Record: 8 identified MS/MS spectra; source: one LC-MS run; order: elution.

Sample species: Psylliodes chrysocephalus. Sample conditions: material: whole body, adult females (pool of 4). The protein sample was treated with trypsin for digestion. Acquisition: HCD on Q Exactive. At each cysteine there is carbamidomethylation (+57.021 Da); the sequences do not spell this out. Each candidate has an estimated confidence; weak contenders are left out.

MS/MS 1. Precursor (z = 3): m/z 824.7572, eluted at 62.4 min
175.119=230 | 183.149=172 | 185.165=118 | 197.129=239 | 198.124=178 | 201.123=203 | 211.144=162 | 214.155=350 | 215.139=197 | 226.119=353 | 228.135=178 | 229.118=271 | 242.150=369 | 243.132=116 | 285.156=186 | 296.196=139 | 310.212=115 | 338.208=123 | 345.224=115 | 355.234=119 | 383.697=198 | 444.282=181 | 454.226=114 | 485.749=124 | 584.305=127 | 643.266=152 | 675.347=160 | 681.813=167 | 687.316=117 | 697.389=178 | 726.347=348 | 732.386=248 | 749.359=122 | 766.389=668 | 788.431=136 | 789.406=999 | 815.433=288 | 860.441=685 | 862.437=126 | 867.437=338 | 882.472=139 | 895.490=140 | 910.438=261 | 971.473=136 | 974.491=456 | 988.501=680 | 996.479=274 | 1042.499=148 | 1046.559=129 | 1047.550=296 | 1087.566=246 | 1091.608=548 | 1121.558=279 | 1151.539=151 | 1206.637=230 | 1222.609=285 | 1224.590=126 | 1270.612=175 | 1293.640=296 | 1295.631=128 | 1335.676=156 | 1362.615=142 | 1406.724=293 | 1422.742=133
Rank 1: EVVQQLGGACVELVQAGGQCLVR isolated at M+2 - almost certain, 98%
Calculated monoisotopic mass: 2469.2468 Da
Source protein: Talin-2 (PSYICH_LOCUS14856, A0A9P0D632)
Identified fragments:
175.119=230 y1 | 183.149=172 unassigned | 185.165=118 unassigned | 197.129=239 unassigned | 198.124=178 unassigned | 201.123=203 a2 | 211.144=162 unassigned | 214.155=350 unassigned | 215.139=197 unassigned | 226.119=353 unassigned | 228.135=178 int(LGG) | 229.118=271 b2 | 242.150=369 unassigned | 243.132=116 unassigned | 285.156=186 unassigned | 296.196=139 unassigned | 310.212=115 unassigned | 338.208=123 unassigned | 345.224=115 unassigned | 355.234=119 unassigned | 383.697=198 unassigned | 444.282=181 unassigned | 454.226=114 unassigned | 485.749=124 unassigned | 584.305=127 b5 | 643.266=152 unassigned | 675.347=160 unassigned | 681.813=167 unassigned | 687.316=117 unassigned | 697.389=178 b6 | 726.347=348 unassigned | 732.386=248 y6 | 749.359=122 unassigned | 766.389=668 unassigned | 788.431=136 unassigned | 789.406=999 y7 | 815.433=288 unassigned | 860.441=685 y8 | 862.437=126 unassigned | 867.437=338 unassigned | 882.472=139 b9 | 895.490=140 unassigned | 910.438=261 unassigned | 971.473=136 y9-NH3 | 974.491=456 unassigned | 988.501=680 y9 | 996.479=274 unassigned | 1042.499=148 b10 | 1046.559=129 unassigned | 1047.550=296 unassigned | 1087.566=246 y10 | 1091.608=548 unassigned | 1121.558=279 unassigned | 1151.539=151 unassigned | 1206.637=230 unassigned | 1222.609=285 unassigned | 1224.590=126 unassigned | 1270.612=175 b12 | 1293.640=296 unassigned | 1295.631=128 unassigned | 1335.676=156 unassigned | 1362.615=142 unassigned | 1406.724=293 unassigned | 1422.742=133 unassigned

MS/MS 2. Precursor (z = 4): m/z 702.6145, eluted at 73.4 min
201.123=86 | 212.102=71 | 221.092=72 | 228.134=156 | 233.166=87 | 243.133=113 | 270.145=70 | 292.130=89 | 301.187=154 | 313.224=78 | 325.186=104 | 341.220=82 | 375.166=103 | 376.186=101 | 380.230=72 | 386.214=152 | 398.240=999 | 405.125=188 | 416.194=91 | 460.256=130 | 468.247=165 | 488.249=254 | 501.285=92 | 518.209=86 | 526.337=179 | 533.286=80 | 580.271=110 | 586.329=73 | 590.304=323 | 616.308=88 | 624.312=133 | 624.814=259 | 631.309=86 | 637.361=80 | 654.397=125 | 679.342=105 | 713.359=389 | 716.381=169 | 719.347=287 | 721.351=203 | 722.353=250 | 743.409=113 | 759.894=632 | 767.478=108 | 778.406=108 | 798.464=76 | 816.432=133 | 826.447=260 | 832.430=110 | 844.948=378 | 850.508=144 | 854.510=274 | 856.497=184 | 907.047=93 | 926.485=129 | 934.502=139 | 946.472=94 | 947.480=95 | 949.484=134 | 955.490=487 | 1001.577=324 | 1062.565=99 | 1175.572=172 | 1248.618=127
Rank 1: YPNIPGALEYGISSDDIFSLQKPPGK isolated at M+1 - almost certain, 98%
Calculated monoisotopic mass: 2805.4225 Da
Source protein: thioredoxin-disulfide reductase (NADPH) (PSYICH_LOCUS8574, A0A9P0GGZ1)
Identified fragments:
201.123=86 int(IS) | 212.102=71 int(PN) | 221.092=72 int(YG) | 228.134=156 int(NI) | 233.166=87 unassigned | 243.133=113 int(LE) | 270.145=70 unassigned | 292.130=89 unassigned | 301.187=154 y3 | 313.224=78 unassigned | 325.186=104 int(PNI) | 341.220=82 unassigned | 375.166=103 b3 | 376.186=101 int(DIF) | 380.230=72 y4-H2O | 386.214=152 unassigned | 398.240=999 y4 | 405.125=188 int(SSDD) | 416.194=91 unassigned | 460.256=130 a4 | 468.247=165 int(PGALE) | 488.249=254 b4 | 501.285=92 unassigned | 518.209=86 unassigned | 526.337=179 y5 | 533.286=80 unassigned | 580.271=110 unassigned | 586.329=73 unassigned | 590.304=323 unassigned | 616.308=88 unassigned | 624.312=133 b6-H2O | 624.814=259 unassigned | 631.309=86 int(PGALEY) | 637.361=80 y6-NH3 | 654.397=125 y6 | 679.342=105 unassigned | 713.359=389 b7 | 716.381=169 y13^2 | 719.347=287 unassigned | 721.351=203 unassigned | 722.353=250 unassigned | 743.409=113 unassigned | 759.894=632 y14^2 | 767.478=108 y7 | 778.406=108 unassigned | 798.464=76 unassigned | 816.432=133 y15^2 | 826.447=260 b8 | 832.430=110 unassigned | 844.948=378 y16^2 | 850.508=144 unassigned | 854.510=274 y8 | 856.497=184 unassigned | 907.047=93 unassigned | 926.485=129 y17^2 | 934.502=139 unassigned | 946.472=94 unassigned | 947.480=95 unassigned | 949.484=134 unassigned | 955.490=487 b9 | 1001.577=324 y9 | 1062.565=99 unassigned | 1175.572=172 b11 | 1248.618=127 unassigned

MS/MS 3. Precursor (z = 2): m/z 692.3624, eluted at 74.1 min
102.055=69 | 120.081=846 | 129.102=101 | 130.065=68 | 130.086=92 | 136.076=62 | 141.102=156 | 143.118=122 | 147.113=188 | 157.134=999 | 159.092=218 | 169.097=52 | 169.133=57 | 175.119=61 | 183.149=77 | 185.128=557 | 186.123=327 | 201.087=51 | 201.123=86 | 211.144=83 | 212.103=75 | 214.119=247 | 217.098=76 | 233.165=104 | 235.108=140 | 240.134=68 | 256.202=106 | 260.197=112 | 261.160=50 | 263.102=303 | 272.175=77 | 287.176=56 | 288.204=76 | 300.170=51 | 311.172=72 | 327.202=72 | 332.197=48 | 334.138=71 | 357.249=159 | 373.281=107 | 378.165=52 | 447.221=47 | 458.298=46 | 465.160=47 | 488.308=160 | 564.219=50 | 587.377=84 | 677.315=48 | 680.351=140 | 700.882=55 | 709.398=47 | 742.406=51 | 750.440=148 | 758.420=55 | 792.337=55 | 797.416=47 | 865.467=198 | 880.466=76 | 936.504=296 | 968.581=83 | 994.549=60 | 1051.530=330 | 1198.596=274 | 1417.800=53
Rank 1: ALFDADYVDLIK isolated at M+1 - almost certain, 99%
Calculated monoisotopic mass: 1381.7129 Da
Source protein: Amidase domain-containing protein (PSYICH_LOCUS7365, A0A9P0CU73)
Identified fragments:
102.055=69 unassigned | 120.081=846 Imm-F | 129.102=101 y1-H2O | 130.065=68 unassigned | 130.086=92 y1-NH3 | 136.076=62 Imm-Y | 141.102=156 unassigned | 143.118=122 unassigned | 147.113=188 y1 | 157.134=999 a2 | 159.092=218 unassigned | 169.097=52 unassigned | 169.133=57 unassigned | 175.119=61 unassigned | 183.149=77 unassigned | 185.128=557 b2 | 186.123=327 unassigned | 201.087=51 unassigned | 201.123=86 unassigned | 211.144=83 unassigned | 212.103=75 unassigned | 214.119=247 unassigned | 217.098=76 unassigned | 233.165=104 int(LF-CO) | 235.108=140 int(FD-CO) | 240.134=68 unassigned | 256.202=106 unassigned | 260.197=112 y2 | 261.160=50 int(LF) | 263.102=303 int(FD) | 272.175=77 unassigned | 287.176=56 unassigned | 288.204=76 unassigned | 300.170=51 unassigned | 311.172=72 unassigned | 327.202=72 unassigned | 332.197=48 b3 | 334.138=71 int(FDA) | 357.249=159 unassigned | 373.281=107 y3 | 378.165=52 int(DYV) | 447.221=47 b4 | 458.298=46 unassigned | 465.160=47 int(DADY) | 488.308=160 y4 | 564.219=50 unassigned | 587.377=84 y5 | 677.315=48 unassigned | 680.351=140 unassigned | 700.882=55 unassigned | 709.398=47 unassigned | 742.406=51 unassigned | 750.440=148 y6 | 758.420=55 unassigned | 792.337=55 unassigned | 797.416=47 unassigned | 865.467=198 y7 | 880.466=76 unassigned | 936.504=296 y8 | 968.581=83 unassigned | 994.549=60 unassigned | 1051.530=330 y9 | 1198.596=274 y10 | 1417.800=53 unassigned

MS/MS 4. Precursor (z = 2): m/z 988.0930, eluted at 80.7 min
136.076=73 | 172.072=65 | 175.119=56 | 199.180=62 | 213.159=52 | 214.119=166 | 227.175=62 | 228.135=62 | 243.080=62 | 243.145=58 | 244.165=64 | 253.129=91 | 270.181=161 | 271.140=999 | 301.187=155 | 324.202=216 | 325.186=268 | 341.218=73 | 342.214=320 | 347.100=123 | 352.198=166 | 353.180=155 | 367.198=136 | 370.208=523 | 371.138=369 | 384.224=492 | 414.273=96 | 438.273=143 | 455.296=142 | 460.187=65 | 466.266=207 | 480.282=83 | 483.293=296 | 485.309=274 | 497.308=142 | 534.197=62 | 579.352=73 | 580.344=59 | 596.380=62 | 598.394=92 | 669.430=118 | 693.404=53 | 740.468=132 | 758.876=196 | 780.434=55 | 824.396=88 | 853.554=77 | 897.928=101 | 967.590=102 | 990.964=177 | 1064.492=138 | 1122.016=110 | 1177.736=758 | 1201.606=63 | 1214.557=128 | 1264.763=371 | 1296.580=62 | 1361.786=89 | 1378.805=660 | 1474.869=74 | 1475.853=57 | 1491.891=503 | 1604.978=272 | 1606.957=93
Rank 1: VNGVIINSPLNLAAIALGPK isolated at M+1 - highly likely, 95%
Calculated monoisotopic mass: 1973.1673 Da
Source protein: Uncharacterized protein (PSYICH_LOCUS5185, A0A9P0CKU1)
Identified fragments:
136.076=73 unassigned | 172.072=65 int(NG) | 175.119=56 unassigned | 199.180=62 int(II-CO) | 213.159=52 int(VI) | 214.119=166 b2 | 227.175=62 int(II) | 228.135=62 int(IN) | 243.080=62 unassigned | 243.145=58 a3 | 244.165=64 y2 | 253.129=91 b3-H2O | 270.181=161 int(GVI) | 271.140=999 b3 | 301.187=155 y3 | 324.202=216 unassigned | 325.186=268 int(PLN) | 341.218=73 int(IIN) | 342.214=320 a4 | 347.100=123 unassigned | 352.198=166 b4-H2O | 353.180=155 b4-NH3 | 367.198=136 unassigned | 370.208=523 b4 | 371.138=369 unassigned | 384.224=492 int(NGVI) | 414.273=96 y4 | 438.273=143 int(PLNL) | 455.296=142 a5 | 460.187=65 unassigned | 466.266=207 b5-NH3 | 480.282=83 unassigned | 483.293=296 b5 | 485.309=274 y5 | 497.308=142 unassigned | 534.197=62 unassigned | 579.352=73 b6-NH3 | 580.344=59 int(PLNLAA) | 596.380=62 b6 | 598.394=92 y6 | 669.430=118 y7 | 693.404=53 unassigned | 740.468=132 y8 | 758.876=196 unassigned | 780.434=55 unassigned | 824.396=88 unassigned | 853.554=77 y9 | 897.928=101 unassigned | 967.590=102 y10 | 990.964=177 unassigned | 1064.492=138 unassigned | 1122.016=110 unassigned | 1177.736=758 y12 | 1201.606=63 unassigned | 1214.557=128 unassigned | 1264.763=371 y13 | 1296.580=62 unassigned | 1361.786=89 y14-NH3 | 1378.805=660 y14 | 1474.869=74 y15-NH3 | 1475.853=57 unassigned | 1491.891=503 y15 | 1604.978=272 y16 | 1606.957=93 unassigned

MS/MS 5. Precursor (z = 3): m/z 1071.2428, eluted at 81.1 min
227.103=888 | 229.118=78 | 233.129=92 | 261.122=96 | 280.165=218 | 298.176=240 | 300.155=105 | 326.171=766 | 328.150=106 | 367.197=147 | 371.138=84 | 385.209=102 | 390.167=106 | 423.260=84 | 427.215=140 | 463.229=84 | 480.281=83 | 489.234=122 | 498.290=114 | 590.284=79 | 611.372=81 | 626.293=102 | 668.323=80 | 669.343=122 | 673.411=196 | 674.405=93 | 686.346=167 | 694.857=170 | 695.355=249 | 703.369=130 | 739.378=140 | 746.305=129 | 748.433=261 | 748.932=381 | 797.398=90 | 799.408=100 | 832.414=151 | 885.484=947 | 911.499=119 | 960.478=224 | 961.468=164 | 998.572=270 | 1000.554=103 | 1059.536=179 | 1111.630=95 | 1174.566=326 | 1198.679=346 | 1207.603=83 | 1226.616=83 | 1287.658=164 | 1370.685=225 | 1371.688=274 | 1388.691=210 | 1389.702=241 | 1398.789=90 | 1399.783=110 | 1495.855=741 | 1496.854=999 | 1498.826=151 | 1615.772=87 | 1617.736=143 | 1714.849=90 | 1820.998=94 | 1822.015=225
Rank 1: YPEVTLEQVDLTPEVPTVSLIPDHLYLK isolated at M+3 - highly likely, 85%; alternatively PYEVTLEQVDLTPEVPTVSLIPDHLYLK isolated at M+3 - less likely, 15%
The peaks leave doubt about the order of one residue pair.
Calculated monoisotopic mass: 3207.6955 Da
Source protein: Tudor domain-containing protein (PSYICH_LOCUS2271, A0A9P0G6X4)
Identified fragments (first sequence):
227.103=888 int(PE) | 229.118=78 int(EV) | 233.129=92 a2 | 261.122=96 b2 | 280.165=218 int(VPT-H2O) | 298.176=240 int(VPT) | 300.155=105 unassigned | 326.171=766 int(PEV) | 328.150=106 int(TPE) | 367.197=147 unassigned | 371.138=84 unassigned | 385.209=102 int(PTVS) | 390.167=106 b3 | 423.260=84 y3 | 427.215=140 unassigned | 463.229=84 int(IPDH) | 480.281=83 unassigned | 489.234=122 b4 | 498.290=114 int(PTVSL) | 590.284=79 b5 | 611.372=81 unassigned | 626.293=102 int(PDHLY) | 668.323=80 unassigned | 669.343=122 int(PEVTLE) | 673.411=196 y5 | 674.405=93 unassigned | 686.346=167 unassigned | 694.857=170 unassigned | 695.355=249 unassigned | 703.369=130 b6 | 739.378=140 int(PDHLYL) | 746.305=129 unassigned | 748.433=261 y13^2 | 748.932=381 y13^2+i | 797.398=90 unassigned | 799.408=100 unassigned | 832.414=151 b7 | 885.484=947 y7 | 911.499=119 unassigned | 960.478=224 b8 | 961.468=164 unassigned | 998.572=270 y8 | 1000.554=103 unassigned | 1059.536=179 b9 | 1111.630=95 y9 | 1174.566=326 b10 | 1198.679=346 y10 | 1207.603=83 unassigned | 1226.616=83 unassigned | 1287.658=164 b11 | 1370.685=225 b12-H2O | 1371.688=274 b12-NH3 | 1388.691=210 b12 | 1389.702=241 b12+i | 1398.789=90 y12 | 1399.783=110 y12+i | 1495.855=741 y13 | 1496.854=999 y13+i | 1498.826=151 unassigned | 1615.772=87 unassigned | 1617.736=143 unassigned | 1714.849=90 unassigned | 1820.998=94 y16 | 1822.015=225 y16+i

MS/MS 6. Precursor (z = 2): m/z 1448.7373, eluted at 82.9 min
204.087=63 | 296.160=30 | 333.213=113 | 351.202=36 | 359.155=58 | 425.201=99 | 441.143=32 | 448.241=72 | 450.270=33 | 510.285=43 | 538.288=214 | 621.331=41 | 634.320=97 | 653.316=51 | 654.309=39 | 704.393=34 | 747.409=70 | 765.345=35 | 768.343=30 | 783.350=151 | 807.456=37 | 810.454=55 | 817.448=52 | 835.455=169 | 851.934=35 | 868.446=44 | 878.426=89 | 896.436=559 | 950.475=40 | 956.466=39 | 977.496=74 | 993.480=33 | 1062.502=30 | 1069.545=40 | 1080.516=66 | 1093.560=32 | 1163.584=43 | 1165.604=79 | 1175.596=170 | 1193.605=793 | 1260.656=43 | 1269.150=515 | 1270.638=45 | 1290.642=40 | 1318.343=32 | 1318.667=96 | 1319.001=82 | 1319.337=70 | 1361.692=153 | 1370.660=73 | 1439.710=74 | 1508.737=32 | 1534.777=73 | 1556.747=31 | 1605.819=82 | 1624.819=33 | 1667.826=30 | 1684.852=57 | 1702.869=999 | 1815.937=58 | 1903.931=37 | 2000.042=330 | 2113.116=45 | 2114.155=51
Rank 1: KDDPPTELPSLPPFPTSVTELWDSVK isolated at M+1 - almost certain, 99%
Calculated monoisotopic mass: 2894.4590 Da
Source protein: MICOS complex subunit (PSYICH_LOCUS14930, A0A9P0GNQ3)
Identified fragments:
204.087=63 unassigned | 296.160=30 int(PPT) | 333.213=113 y3 | 351.202=36 unassigned | 359.155=58 b3 | 425.201=99 int(PPTE) | 441.143=32 unassigned | 448.241=72 y4 | 450.270=33 unassigned | 510.285=43 unassigned | 538.288=214 int(PPTEL) | 621.331=41 unassigned | 634.320=97 y5 | 653.316=51 unassigned | 654.309=39 b6 | 704.393=34 unassigned | 747.409=70 y6 | 765.345=35 b7-H2O | 768.343=30 unassigned | 783.350=151 b7 | 807.456=37 unassigned | 810.454=55 unassigned | 817.448=52 unassigned | 835.455=169 unassigned | 851.934=35 y15^2 | 868.446=44 unassigned | 878.426=89 b8-H2O | 896.436=559 b8 | 950.475=40 unassigned | 956.466=39 unassigned | 977.496=74 y8 | 993.480=33 b9 | 1062.502=30 b10-H2O | 1069.545=40 unassigned | 1080.516=66 b10 | 1093.560=32 unassigned | 1163.584=43 y10 | 1165.604=79 a11 | 1175.596=170 b11-H2O | 1193.605=793 b11 | 1260.656=43 y23-NH3^2 | 1269.150=515 y23^2 | 1270.638=45 unassigned | 1290.642=40 b12 | 1318.343=32 unassigned | 1318.667=96 unassigned | 1319.001=82 unassigned | 1319.337=70 unassigned | 1361.692=153 y12 | 1370.660=73 b13-NH3 | 1439.710=74 precursor-NH3^2 | 1508.737=32 y13 | 1534.777=73 b14 | 1556.747=31 unassigned | 1605.819=82 y14 | 1624.819=33 unassigned | 1667.826=30 unassigned | 1684.852=57 y15-H2O | 1702.869=999 y15 | 1815.937=58 y16 | 1903.931=37 unassigned | 2000.042=330 y18 | 2113.116=45 y19 | 2114.155=51 unassigned

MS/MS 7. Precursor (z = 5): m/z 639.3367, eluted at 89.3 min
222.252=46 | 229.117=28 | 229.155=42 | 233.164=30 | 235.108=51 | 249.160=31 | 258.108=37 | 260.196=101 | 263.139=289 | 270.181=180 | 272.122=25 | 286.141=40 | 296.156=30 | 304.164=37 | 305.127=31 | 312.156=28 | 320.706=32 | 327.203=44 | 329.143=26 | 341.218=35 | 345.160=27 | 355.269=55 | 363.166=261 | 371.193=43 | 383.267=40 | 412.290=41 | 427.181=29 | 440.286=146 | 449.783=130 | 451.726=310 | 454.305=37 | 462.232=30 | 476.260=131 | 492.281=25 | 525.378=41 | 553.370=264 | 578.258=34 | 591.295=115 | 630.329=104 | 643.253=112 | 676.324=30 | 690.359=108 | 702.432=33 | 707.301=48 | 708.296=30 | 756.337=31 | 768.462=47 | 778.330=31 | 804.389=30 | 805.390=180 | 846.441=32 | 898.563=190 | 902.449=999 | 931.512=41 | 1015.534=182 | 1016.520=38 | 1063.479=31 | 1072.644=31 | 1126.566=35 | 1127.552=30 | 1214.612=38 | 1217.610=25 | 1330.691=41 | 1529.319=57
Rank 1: VGIIGISQYAQEALGDVVYAQLPDVDTDLK isolated at M+2 - highly likely, 90%
Calculated monoisotopic mass: 3189.6445 Da
Source protein: Glycine cleavage system H protein (PSYICH_LOCUS9288, A0A9P0GCI5)
Identified fragments:
222.252=46 unassigned | 229.117=28 int(DL) | 229.155=42 unassigned | 233.164=30 unassigned | 235.108=51 int(YA) | 249.160=31 unassigned | 258.108=37 int(QE) | 260.196=101 y2 | 263.139=289 int(VY) | 270.181=180 b3 | 272.122=25 int(GDV) | 286.141=40 int(LGD) | 296.156=30 y5^2 | 304.164=37 unassigned | 305.127=31 unassigned | 312.156=28 int(PDV) | 320.706=32 unassigned | 327.203=44 unassigned | 329.143=26 int(AQE) | 341.218=35 int(GIIG) | 345.160=27 unassigned | 355.269=55 a4 | 363.166=261 int(QYA) | 371.193=43 int(EALG) | 383.267=40 b4 | 412.290=41 a5 | 427.181=29 int(PDVD) | 440.286=146 b5 | 449.783=130 unassigned | 451.726=310 y8^2 | 454.305=37 unassigned | 462.232=30 int(VYAQ) | 476.260=131 unassigned | 492.281=25 unassigned | 525.378=41 a6 | 553.370=264 b6 | 578.258=34 unassigned | 591.295=115 y5 | 630.329=104 unassigned | 643.253=112 int(PDVDTD) | 676.324=30 unassigned | 690.359=108 y6 | 702.432=33 unassigned | 707.301=48 unassigned | 708.296=30 unassigned | 756.337=31 unassigned | 768.462=47 b8 | 778.330=31 unassigned | 804.389=30 unassigned | 805.390=180 y7 | 846.441=32 unassigned | 898.563=190 unassigned | 902.449=999 y8 | 931.512=41 b9 | 1015.534=182 y9 | 1016.520=38 unassigned | 1063.479=31 unassigned | 1072.644=31 unassigned | 1126.566=35 y10-NH3 | 1127.552=30 unassigned | 1214.612=38 y11 | 1217.610=25 unassigned | 1330.691=41 b13 | 1529.319=57 unassigned

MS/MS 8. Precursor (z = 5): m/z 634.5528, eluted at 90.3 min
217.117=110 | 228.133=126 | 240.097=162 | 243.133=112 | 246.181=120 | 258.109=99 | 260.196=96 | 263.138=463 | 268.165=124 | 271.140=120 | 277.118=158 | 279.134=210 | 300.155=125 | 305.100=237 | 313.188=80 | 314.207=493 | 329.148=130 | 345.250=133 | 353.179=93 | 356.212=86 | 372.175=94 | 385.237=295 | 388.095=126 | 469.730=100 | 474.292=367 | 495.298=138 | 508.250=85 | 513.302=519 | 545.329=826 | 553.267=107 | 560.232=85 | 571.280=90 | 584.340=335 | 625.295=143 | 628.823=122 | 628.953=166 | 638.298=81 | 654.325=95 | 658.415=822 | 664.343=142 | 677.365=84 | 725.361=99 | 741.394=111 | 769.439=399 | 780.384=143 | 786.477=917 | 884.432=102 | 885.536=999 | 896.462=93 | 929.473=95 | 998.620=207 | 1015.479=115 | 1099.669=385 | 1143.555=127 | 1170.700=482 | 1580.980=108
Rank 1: TLVAGAASSQEQLAVAAQNSVATIVQLAEVVK isolated at M+2 - highly likely, 85%; alternatively other - less likely, 15%
Calculated monoisotopic mass: 3165.7245 Da
Source protein: Talin-2 (PSYICH_LOCUS14856, A0A9P0D632)
Identified fragments:
217.117=110 unassigned | 228.133=126 int(VQ) | 240.097=162 int(QE-H2O) | 243.133=112 unassigned | 246.181=120 y2 | 258.109=99 int(QE) | 260.196=96 unassigned | 263.138=463 unassigned | 268.165=124 unassigned | 271.140=120 int(AAQ) | 277.118=158 unassigned | 279.134=210 unassigned | 300.155=125 int(AEV) | 305.100=237 unassigned | 313.188=80 int(QLA) | 314.207=493 b3 | 329.148=130 unassigned | 345.250=133 y3 | 353.179=93 unassigned | 356.212=86 unassigned | 372.175=94 unassigned | 385.237=295 unassigned | 388.095=126 unassigned | 469.730=100 unassigned | 474.292=367 y4 | 495.298=138 b6-H2O | 508.250=85 unassigned | 513.302=519 b6 | 545.329=826 y5 | 553.267=107 unassigned | 560.232=85 unassigned | 571.280=90 unassigned | 584.340=335 b7 | 625.295=143 unassigned | 628.823=122 unassigned | 628.953=166 unassigned | 638.298=81 unassigned | 654.325=95 unassigned | 658.415=822 y6 | 664.343=142 unassigned | 677.365=84 unassigned | 725.361=99 unassigned | 741.394=111 unassigned | 769.439=399 y7-NH3 | 780.384=143 unassigned | 786.477=917 y7 | 884.432=102 unassigned | 885.536=999 y8 | 896.462=93 unassigned | 929.473=95 unassigned | 998.620=207 y9 | 1015.479=115 unassigned | 1099.669=385 y10 | 1143.555=127 b12 | 1170.700=482 y11 | 1580.980=108 unassigned